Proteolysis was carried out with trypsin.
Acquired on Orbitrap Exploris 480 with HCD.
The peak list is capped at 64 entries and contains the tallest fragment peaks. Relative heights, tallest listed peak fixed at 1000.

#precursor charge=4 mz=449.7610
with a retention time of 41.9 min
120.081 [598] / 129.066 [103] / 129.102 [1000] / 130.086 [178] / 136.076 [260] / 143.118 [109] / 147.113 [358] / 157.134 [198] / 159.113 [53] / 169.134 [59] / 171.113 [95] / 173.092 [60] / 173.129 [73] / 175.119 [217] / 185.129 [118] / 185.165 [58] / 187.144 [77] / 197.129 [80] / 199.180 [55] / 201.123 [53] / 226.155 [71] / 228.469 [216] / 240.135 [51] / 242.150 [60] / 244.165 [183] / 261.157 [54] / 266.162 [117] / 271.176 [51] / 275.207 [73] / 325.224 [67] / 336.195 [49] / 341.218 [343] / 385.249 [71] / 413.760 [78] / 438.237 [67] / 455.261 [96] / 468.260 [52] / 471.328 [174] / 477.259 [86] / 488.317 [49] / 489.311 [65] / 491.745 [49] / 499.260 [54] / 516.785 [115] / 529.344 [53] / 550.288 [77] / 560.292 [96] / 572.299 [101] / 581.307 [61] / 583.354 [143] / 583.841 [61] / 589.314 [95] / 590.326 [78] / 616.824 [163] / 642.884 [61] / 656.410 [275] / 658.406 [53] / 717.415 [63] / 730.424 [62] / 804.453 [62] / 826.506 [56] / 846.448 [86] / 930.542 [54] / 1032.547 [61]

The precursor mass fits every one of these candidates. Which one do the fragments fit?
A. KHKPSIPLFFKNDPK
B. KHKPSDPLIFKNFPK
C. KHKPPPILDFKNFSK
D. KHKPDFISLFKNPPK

D (KHKPDFISLFKNPPK). Matched b and y ion counts: 4 for A, 4 for B, 3 for C and 11 for D.

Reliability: very strong, 99%
Matched peaks: 120.081 = imm. F, 129.102 = y1-H2O, 130.086 = y1-NH3, 147.113 = y1, 171.113 = y3++, 226.155 = y2-H2O, 244.165 = y2, 266.162 = b2, 341.218 = y3, 438.237 = y4-NH3, 455.261 = y4, 468.260 = y12+++, 477.259 = b8++, 583.354 = y5, 589.314 = b5-NH3, 730.424 = y6, 930.542 = y8